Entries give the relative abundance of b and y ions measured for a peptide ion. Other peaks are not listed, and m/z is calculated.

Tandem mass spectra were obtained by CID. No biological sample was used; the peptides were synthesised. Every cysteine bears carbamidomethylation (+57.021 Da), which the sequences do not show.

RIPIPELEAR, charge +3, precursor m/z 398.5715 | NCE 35
```text
'175.119','7' [y1]
'184.126','56' [b3++]
'188.103','1' [y3++]
'240.668','37' [b4++]
'244.645','72' [y4++]
'246.156','44' [y2]
'270.192','63' [b2]
'289.195','84' [b5++]
'309.166','1' [y5++]
'353.716','162' [b6++]
'357.693','999' [y6++]
'367.245','17' [b3]
'375.199','136' [y3]
'410.258','107' [b7++]
'414.235','1' [y7++]
'462.761','4' [y8++]
'474.779','42' [b8++]
'480.329','740' [b4]
'488.283','164' [y4]
'510.298','6' [b9++]
'519.303','4' [y9++]
'577.382','1' [b5]
'617.325','70' [y5]
'706.425','69' [b6]
'714.378','117' [y6]
'819.509','1' [b7]
'827.462','1' [y7]
'924.515','1' [y8]
'948.551','1' [b8]
```

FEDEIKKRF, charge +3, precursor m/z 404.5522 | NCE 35
```text
'166.086','6' [y1]
'225.645','5' [y3++]
'277.118','119' [b2]
'289.692','19' [y4++]
'322.187','27' [y2]
'346.234','259' [y5++]
'381.687','4' [b6++]
'410.756','39' [y6++]
'445.735','2' [b7++]
'450.282','91' [y3]
'468.269','830' [y7++]
'521.188','38' [b4]
'523.785','242' [b8++]
'532.790','999' [y8++]
'578.377','26' [y4]
'634.272','3' [b5]
'691.461','9' [y5]
'762.367','1' [b6]
'820.504','1' [y6]
'890.462','1' [b7]
```

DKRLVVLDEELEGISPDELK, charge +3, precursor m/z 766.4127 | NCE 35
```text
'244.129','7' [b2]
'257.161','1' [b4++]
'260.197','28' [y2]
'301.163','7' [y5++]
'344.679','7' [y6++]
'356.229','12' [b6++]
'389.239','20' [y3]
'400.230','11' [b3]
'401.221','9' [y7++]
'412.771','20' [b7++]
'470.285','118' [b8++]
'494.253','3' [y9++]
'504.266','18' [y4]
'513.314','20' [b4]
'534.806','45' [b9++]
'550.795','24' [y10++]
'599.327','183' [b10++]
'601.319','347' [y5]
'612.383','89' [b5]
'615.317','12' [y11++]
'655.869','522' [b11++]
'679.838','13' [y12++]
'688.351','982' [y6]
'711.451','184' [b6]
'720.391','999' [b12++]
'737.351','14' [y13++]
'748.901','241' [b13++]
'793.893','8' [y14++]
'801.435','203' [y7]
'805.443','830' [b14++]
'824.535','73' [b7]
'843.428','7' [y15++]
'848.959','410' [b15++]
'858.457','905' [y8]
'892.962','4' [y16++]
'897.486','29' [b16++]
'939.562','75' [b8]
'949.504','5' [y17++]
'954.999','69' [b17++]
'987.499','423' [y9]
'1019.521','223' [b18++]
'1027.554','18' [y18++]
'1068.605','41' [b9]
'1076.063','156' [b19++]
'1091.602','3' [y19++]
'1100.583','126' [y10]
'1197.647','56' [b10]
'1229.626','29' [y11]
'1310.731','23' [b11]
'1358.669','42' [y12]
'1439.774','3' [b12]
'1473.696','13' [y13]
'1496.796','3' [b13]
'1586.780','1' [y14]
'1609.880','3' [b14]
'1685.848','1' [y15]
'1696.912','1' [b15]
```

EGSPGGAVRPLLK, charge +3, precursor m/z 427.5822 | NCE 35
```text
'147.113','28' [y1]
'187.071','15' [b2]
'187.144','15' [y3++]
'235.670','15' [y4++]
'260.197','15' [y2]
'274.103','18' [b3]
'313.721','150' [y5++]
'363.255','208' [y6++]
'371.156','104' [b4]
'373.281','14' [y3]
'398.774','171' [y7++]
'406.206','66' [b9++]
'455.795','999' [y9++]
'470.334','146' [y4]
'485.199','13' [b6]
'504.322','616' [y10++]
'511.275','35' [b11++]
'547.838','184' [y11++]
'556.236','258' [b7]
'567.817','24' [b12++]
'576.348','18' [y12++]
'626.435','34' [y5]
'655.305','4' [b8]
'725.503','8' [y6]
'796.540','1' [y7]
'853.562','1' [y8]
'908.458','1' [b10]
```

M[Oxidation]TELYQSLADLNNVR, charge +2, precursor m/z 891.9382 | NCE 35
```text
'274.187','24' [y2]
'378.133','103' [b3]
'388.230','144' [y3]
'401.214','4' [y7++]
'491.217','193' [b4]
'501.272','3' [y9++]
'502.273','548' [y4]
'565.302','6' [y10++]
'615.357','488' [y5]
'646.833','28' [y11++]
'654.280','172' [b5]
'703.375','5' [y12++]
'730.384','830' [y6]
'782.339','283' [b6]
'801.421','999' [y7]
'818.420','150' [y14++]
'869.371','463' [b7]
'914.505','398' [y8]
'982.455','283' [b8]
'1001.537','818' [y9]
'1053.492','380' [b9]
'1129.596','607' [y10]
'1168.519','236' [b10]
'1281.603','278' [b11]
'1292.659','483' [y11]
'1395.646','98' [b12]
'1405.743','189' [y12]
'1509.689','137' [b13]
'1534.786','50' [y13]
'1608.757','157' [b14]
```